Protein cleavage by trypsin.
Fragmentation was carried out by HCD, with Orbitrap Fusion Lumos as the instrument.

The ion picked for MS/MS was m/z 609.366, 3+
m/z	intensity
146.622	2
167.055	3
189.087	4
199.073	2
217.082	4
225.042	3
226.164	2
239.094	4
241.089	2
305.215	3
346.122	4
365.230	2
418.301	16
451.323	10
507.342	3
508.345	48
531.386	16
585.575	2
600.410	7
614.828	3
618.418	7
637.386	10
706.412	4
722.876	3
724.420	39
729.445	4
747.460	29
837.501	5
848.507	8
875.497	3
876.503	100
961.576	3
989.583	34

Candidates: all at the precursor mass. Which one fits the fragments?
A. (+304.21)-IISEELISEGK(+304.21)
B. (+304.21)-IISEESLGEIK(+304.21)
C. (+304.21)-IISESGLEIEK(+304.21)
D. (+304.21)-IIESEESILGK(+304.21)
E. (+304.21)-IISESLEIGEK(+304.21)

A. Ion matches (b and y): 12 for A, 7 for B, 6 for C, 7 for D and 7 for E.

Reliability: confident, 99%
What each peak is: 451.323 (y1), 226.164 (y1²⁺), 508.345 (y2), 637.386 (y3), 724.420 (y4), 837.501 (y5), 418.301 (b1), 531.386 (b2), 618.418 (b3), 747.460 (b4), 876.503 (b5), 989.583 (b6), 706.412 (y4-H2O), 600.410 (b3-H2O), 729.445 (b4-H2O), 848.507 (a5), 189.087 (SE-CO internal), 199.073 (SE-H2O internal), 217.082 (SE internal), 305.215 (whole tag)